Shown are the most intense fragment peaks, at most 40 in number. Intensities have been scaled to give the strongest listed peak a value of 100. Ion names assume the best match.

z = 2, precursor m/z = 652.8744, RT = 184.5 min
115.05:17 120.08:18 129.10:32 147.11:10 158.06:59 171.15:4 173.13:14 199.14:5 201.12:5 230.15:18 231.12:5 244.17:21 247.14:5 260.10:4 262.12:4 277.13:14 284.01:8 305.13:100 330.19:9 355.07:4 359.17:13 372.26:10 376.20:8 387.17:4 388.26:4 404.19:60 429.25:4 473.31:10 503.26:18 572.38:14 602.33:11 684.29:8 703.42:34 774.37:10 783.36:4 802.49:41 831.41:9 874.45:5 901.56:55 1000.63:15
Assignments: 147.11 y1; 244.17 y2; 372.26 y3; 473.31 y4; 572.38 y5; 703.42 y6; 802.49 y7; 901.56 y8; 1000.63 y9; 158.06 b1; 305.13 b2; 404.19 b3; 503.26 b4; 602.33 b5; 129.10 y1-H2O; 387.17 b3-NH3; 277.13 a2; 376.20 a3; 171.15 int(VV-CO); 173.13 int(VT-CO); 199.14 int(VV); 201.12 int(VT); 230.15 int(TK); 231.12 int(VM); 247.14 int(FV); 330.19 int(VVM); 429.25 int(VVVM); 120.08 imm F
Potential peptides:
1. (+43.01)-NFVVVMVTKPK (confidence 99%)
Mass error: +1.5 ppm; Explained intensity: 87%; Protein: UV excision repair protein RAD23 homolog B (RAD23B, P54727); Position in protein: 68-78; Protein's organism: Homo sapiens; Neutral mass: 1303.734 Da

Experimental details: The origin of the sample is Homo sapiens. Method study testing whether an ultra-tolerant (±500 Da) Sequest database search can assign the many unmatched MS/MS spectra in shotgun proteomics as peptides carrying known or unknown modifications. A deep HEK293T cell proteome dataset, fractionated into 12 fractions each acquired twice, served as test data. Conditions of this sample: strain: HEK293T; material: cells; method: Q Exactive, data-dependent MS/MS. Peptides were generated by digestion with trypsin. Fragmentation | HCD.